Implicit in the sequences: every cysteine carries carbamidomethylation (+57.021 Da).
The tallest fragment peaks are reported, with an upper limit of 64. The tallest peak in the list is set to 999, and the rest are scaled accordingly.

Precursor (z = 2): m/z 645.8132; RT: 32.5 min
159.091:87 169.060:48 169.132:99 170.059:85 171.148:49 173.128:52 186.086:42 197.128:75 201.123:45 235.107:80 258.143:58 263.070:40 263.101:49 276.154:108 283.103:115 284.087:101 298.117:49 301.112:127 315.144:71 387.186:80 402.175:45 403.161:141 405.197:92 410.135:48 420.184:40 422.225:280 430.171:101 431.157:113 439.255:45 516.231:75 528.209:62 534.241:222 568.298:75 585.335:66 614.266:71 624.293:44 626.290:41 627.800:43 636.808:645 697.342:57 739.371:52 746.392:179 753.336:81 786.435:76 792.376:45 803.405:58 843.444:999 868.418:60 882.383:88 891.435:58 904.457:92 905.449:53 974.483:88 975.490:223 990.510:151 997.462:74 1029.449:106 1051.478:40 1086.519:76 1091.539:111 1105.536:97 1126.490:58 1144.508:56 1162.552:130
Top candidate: QGDFPVIEEEK
ID confidence: almost certain
Chemical formula: C57H87N13O21
Matched intensity: 68%
Cleavages seen: 9 of 10
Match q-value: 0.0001
Taxon: Saccharomyces cerevisiae
Precursor neutral mass: 1289.612 Da
Peak identities:
- 276.154: y2
- 405.197: y3
- 534.241: y4
- 746.392: y6
- 843.444: y7
- 422.225: y7++
- 990.510: y8
- 1105.536: y9
- 1162.552: y10
- 186.086: b2
- 301.112: b3
- 1144.508: b10
- 258.143: y2-H2O
- 387.186: y3-H2O
- 516.231: y4-H2O
- 169.060: b2-NH3
- 283.103: b3-H2O
- 284.087: b3-NH3
- 430.171: b4-H2O
- 431.157: b4-NH3
- 528.209: b5-NH3
- 626.290: b6-H2O
- 739.371: b7-H2O
- 868.418: b8-H2O
- 997.462: b9-H2O
- 1126.490: b10-H2O
- 636.808: precursor-H2O++
- 169.132: int PV-CO
- 197.128: int PV
- 235.107: int DF-CO
- 263.101: int DF
- 439.255: int PVIE
- 568.298: int PVIEE
- 697.342: int PVIEEE

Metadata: The material is from Saccharomyces cerevisiae. Experimental condition: strain: BY4741; material: isolated vacuoles; genotype: vps35 deletion; time: stationary phase. Enzyme used for proteolysis: trypsin. Note that the data were acquired on Orbitrap Eclipse with HCD fragmentation.